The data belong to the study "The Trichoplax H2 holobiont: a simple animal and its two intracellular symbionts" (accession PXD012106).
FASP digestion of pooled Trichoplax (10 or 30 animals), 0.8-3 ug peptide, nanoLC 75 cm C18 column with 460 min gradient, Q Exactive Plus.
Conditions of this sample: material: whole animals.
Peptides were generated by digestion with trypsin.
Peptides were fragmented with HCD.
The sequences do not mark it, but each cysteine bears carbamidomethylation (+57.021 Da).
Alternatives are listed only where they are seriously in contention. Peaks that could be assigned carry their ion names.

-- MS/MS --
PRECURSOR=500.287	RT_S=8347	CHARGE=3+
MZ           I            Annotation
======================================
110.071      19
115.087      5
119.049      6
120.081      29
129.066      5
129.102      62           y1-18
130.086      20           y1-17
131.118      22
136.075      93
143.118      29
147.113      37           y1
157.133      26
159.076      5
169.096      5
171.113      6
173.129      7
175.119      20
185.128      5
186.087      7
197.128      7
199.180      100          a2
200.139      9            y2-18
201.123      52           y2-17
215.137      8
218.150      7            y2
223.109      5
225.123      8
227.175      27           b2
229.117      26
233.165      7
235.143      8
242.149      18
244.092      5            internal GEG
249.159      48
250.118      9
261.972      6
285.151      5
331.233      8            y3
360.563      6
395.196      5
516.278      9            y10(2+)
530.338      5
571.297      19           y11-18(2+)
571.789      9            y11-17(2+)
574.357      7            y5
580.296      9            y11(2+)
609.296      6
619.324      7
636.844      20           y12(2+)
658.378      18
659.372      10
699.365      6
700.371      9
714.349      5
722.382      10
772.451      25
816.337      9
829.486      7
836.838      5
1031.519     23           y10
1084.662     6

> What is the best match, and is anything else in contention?
1. LIIQGEGVDKDLAK (almost certain)

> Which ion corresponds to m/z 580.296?
The peak at m/z 580.296 is y11(2+): the last 11 residues (QGEGVDKDLAK), charge 2+.